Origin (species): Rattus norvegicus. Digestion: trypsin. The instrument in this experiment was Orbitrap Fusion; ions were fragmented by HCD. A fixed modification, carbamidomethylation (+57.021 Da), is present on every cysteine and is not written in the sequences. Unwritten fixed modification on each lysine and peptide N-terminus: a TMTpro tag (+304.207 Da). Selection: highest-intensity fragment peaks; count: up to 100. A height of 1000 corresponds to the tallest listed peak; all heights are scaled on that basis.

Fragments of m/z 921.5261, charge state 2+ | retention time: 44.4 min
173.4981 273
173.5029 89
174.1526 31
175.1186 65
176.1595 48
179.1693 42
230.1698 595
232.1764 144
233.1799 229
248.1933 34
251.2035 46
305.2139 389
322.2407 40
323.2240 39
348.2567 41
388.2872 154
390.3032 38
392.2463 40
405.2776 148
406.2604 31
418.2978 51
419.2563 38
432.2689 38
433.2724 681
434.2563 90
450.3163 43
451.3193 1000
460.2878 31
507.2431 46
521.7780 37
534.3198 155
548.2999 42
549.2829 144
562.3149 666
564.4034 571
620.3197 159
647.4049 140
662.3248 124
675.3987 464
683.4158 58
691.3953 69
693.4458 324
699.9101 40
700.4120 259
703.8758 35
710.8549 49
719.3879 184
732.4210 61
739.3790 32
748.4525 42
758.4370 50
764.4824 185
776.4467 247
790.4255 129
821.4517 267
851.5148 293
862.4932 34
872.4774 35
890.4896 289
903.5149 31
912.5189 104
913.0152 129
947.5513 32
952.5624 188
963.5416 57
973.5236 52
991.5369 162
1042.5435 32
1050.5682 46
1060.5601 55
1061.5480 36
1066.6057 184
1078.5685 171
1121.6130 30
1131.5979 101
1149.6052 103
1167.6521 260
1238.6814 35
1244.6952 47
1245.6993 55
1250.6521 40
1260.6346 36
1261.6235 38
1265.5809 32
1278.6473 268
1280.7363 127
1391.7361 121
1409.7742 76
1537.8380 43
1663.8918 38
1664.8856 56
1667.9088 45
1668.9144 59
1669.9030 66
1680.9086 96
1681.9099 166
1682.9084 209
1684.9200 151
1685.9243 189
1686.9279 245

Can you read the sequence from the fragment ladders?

The 2+ precursor ion, m/z 921.5261, has neutral mass 1841.038 Da.

y ions: C-terminus first, starting mass water plus a proton (19.018):
y1 451.3193: +432.3015 = K(+304.21)
y2 564.4034: +113.0841 = L/I
y3 693.4458: +129.0424 = E
y4 764.4824: +71.0366 = A
y5 851.5148: +87.0324 = S
y6 952.5624: +101.0476 = T
y7 1066.6057: +114.0433 = N
y8 1167.6521: +101.0464 = T
y9 1280.7363: +113.0842 = L/I
y10 1409.7742: +129.0379 = E
Last y ion to MH+: 432.27 = Q with the terminal +304.21

Take a proton (1.007) as the start and read the b series from the N-terminus:
b1 433.2724: +432.2651 = Q with the terminal +304.21
b2 562.3149: +129.0425 = E
b3 675.3987: +113.0838 = L/I
b4 776.4467: +101.0480 = T
b5 890.4896: +114.0429 = N
b6 991.5369: +101.0473 = T
b7 1078.5685: +87.0316 = S
b8 1149.6052: +71.0367 = A
b9 1278.6473: +129.0421 = E
b10 1391.7361: +113.0888 = L/I
(MH+ - H2O) less the final b ion: 432.30 = K(+304.21)

So the match is QELTNTSAELK, and its mass works out to 1841.039 Da. The ladders do not distinguish L from I.

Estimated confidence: near certain, 99%
Fragment ions: 305.2139 [whole tag] | 405.2776 [a1] | 433.2724 [b1] | 451.3193 [y1] | 534.3198 [a2] | 562.3149 [b2] | 564.4034 [y2] | 647.4049 [a3] | 675.3987 [b3] | 693.4458 [y3] | 748.4525 [a4] | 758.4370 [b4-H2O] | 764.4824 [y4] | 776.4467 [b4] | 851.5148 [y5] | 862.4932 [a5] | 872.4774 [b5-H2O] | 890.4896 [b5] | 912.5189 [p-H2O^2+] | 913.0152 [p-NH3^2+] | 952.5624 [y6] | 963.5416 [a6] | 973.5236 [b6-H2O] | 991.5369 [b6] | 1050.5682 [a7] | 1060.5601 [b7-H2O] | 1061.5480 [b7-NH3] | 1066.6057 [y7] | 1078.5685 [b7] | 1121.6130 [a8] | 1131.5979 [b8-H2O] | 1149.6052 [b8] | 1167.6521 [y8] | 1250.6521 [a9] | 1260.6346 [b9-H2O] | 1261.6235 [b9-NH3] | 1278.6473 [b9] | 1280.7363 [y9] | 1391.7361 [b10] | 1409.7742 [y10]